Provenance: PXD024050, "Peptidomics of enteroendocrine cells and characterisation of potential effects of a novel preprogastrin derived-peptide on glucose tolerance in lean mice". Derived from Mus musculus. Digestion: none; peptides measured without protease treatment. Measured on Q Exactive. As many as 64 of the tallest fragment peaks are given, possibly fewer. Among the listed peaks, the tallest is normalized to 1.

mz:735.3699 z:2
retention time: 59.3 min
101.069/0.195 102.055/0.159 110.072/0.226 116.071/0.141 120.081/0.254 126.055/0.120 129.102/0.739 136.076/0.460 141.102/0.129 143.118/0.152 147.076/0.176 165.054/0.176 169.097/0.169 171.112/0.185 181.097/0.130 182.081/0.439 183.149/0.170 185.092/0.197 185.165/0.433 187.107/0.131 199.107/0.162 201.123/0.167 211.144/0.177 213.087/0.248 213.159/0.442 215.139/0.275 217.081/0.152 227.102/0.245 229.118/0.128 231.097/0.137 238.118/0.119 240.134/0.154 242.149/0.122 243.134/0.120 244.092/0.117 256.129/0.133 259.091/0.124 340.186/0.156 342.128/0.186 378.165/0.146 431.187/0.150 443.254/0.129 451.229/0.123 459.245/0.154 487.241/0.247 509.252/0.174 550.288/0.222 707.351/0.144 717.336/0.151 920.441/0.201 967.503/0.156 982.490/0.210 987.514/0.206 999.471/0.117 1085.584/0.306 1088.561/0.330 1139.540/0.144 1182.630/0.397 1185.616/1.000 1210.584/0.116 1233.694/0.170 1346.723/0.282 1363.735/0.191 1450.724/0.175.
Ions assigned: 182.081 y1 +Y, 550.288 y5, 213.159 b2 +VI, 920.441 b8, 999.471 b9-H2O, 185.165 a2, 136.076 immonium Y
Peptide matches:
  VITNQYNSPTGLY	probable, 90%
Mods: none; Elemental formula: C66H100N16O22; Error: +3.7 ppm; Bond coverage: 3 of 12; Protein: PDZ and LIM domain protein 1 (Pdlim1, O70400); Neutral mass: 1468.725 Da; Order not shown by the fragments: V1-I2, T3-S8, P9-L12